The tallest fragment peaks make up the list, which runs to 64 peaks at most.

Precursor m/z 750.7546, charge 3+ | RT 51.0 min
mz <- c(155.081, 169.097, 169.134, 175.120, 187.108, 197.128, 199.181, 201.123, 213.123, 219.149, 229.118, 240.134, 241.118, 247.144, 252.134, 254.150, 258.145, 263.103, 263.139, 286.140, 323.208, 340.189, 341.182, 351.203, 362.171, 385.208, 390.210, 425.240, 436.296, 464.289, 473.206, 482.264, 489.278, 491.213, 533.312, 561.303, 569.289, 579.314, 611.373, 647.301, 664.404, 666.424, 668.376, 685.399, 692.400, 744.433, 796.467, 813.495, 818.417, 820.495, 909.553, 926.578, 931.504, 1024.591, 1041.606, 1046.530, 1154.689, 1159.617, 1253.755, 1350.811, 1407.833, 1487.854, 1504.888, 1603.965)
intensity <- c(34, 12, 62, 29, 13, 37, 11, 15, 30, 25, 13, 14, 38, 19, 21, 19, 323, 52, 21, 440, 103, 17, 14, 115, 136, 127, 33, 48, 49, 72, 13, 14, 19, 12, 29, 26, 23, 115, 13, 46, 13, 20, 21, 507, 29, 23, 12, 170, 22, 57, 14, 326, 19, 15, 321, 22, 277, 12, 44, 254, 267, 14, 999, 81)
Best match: (cam)-VEVFDVPGPVLDLKPVVTNR (confidence 70%) or another sequence or form (confidence 30%)
Observed mass: 2249.242 Da
Fragment annotation:
ion	m/z
int PG	155.081
int VP-CO	169.134
y1	175.120
int VP	197.128
int VT	201.123
int VF-CO	219.149
int EV	229.118
int VF	247.144
int PGP	252.134
int VPG	254.150
a2	258.145
int FD	263.103
b2	286.140
int VPGP	351.203
int VFD	362.171
b3	385.208
y3	390.210
int PVLD	425.240
int PGPVL	464.289
y4	489.278
int EVFD	491.213
int PGPVLD	579.314
b5	647.301
y6-NH3	668.376
y6	685.399
y14-NH3++	744.433
y7-NH3	796.467
y7	813.495
y8-NH3	909.553
y8	926.578
y9	1041.606
y10	1154.689
y11	1253.755
y12	1350.811
y13	1407.833
y14-NH3	1487.854
y14	1504.888
y15	1603.965

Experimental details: Species of origin: Mus musculus. Recorded for this sample: strain: C57BL/6; material: knee joint cartilage; health: osteoarthritis (anterior cruciate ligament transection). Protease: trypsin. Measurements were performed with Q Exactive HF as the instrument.